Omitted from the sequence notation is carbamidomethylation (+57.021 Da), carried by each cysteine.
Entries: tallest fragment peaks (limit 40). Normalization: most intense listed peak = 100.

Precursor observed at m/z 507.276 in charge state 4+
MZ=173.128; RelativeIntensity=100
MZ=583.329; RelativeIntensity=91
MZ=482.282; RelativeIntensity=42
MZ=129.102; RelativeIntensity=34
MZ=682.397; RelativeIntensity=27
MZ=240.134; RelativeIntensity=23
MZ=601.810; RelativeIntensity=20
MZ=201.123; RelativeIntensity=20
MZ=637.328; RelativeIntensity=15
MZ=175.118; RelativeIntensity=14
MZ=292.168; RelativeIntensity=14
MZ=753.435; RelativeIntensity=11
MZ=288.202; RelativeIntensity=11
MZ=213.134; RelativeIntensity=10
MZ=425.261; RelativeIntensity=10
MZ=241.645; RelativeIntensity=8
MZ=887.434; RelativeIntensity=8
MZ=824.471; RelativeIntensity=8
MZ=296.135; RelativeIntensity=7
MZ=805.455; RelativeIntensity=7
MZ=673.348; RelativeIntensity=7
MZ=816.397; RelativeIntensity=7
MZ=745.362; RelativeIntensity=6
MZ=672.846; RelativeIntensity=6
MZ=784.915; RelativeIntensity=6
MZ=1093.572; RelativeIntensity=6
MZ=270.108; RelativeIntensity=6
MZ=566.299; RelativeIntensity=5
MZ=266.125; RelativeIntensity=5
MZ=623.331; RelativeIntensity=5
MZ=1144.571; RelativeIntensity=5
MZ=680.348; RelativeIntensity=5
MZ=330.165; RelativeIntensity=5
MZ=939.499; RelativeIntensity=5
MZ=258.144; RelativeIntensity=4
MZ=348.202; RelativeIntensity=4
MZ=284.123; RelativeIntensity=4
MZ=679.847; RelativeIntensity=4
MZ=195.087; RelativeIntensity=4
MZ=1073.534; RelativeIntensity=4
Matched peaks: 173.128 a2, 175.118 y1, 195.087 internal-GH, 201.123 b2, 213.134 y3^2+, 240.134 internal-EK-18, 241.645 y4^2+, 258.144 internal-EK, 266.125 internal-HQ, 270.108 internal-GPD, 284.123 internal-PDA, 288.202 y2, 292.168 y5^2+, 296.135 internal-TGH, 330.165 b3, 348.202 internal-PIH, 425.261 y3, 482.282 y4, 566.299 y5-17, 583.329 y5, 601.810 b11^2+, 637.328 b12^2+, 672.846 b13^2+, 673.348 b13^2+ iso1, 679.847 y13^2+, 680.348 y13^2+ iso1, 682.397 y6, 753.435 y7, 784.915 y15^2+, 805.455 b7, 824.471 y8, 939.499 y9, 1093.572 y11
ID: SIEKPIHQGPDAAVTGHIR
Conf.: confident
Formula: C88H144N28O27 | Calculated monoisotopic mass: 2025.0756 Da | Backbone bonds with an ion: 15 of 18 | Protein's organism: Homo sapiens | Precursor neutral mass: 2025.075 Da

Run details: organism=Homo sapiens. Conditions of this sample: clinical group: histologically normal; time: fetal; material: liver; extract: basic reversed-phase peptide fractionation; method: basic reversed-phase fractionation, LTQ Orbitrap Elite; fraction: 22. Fragmented using HCD.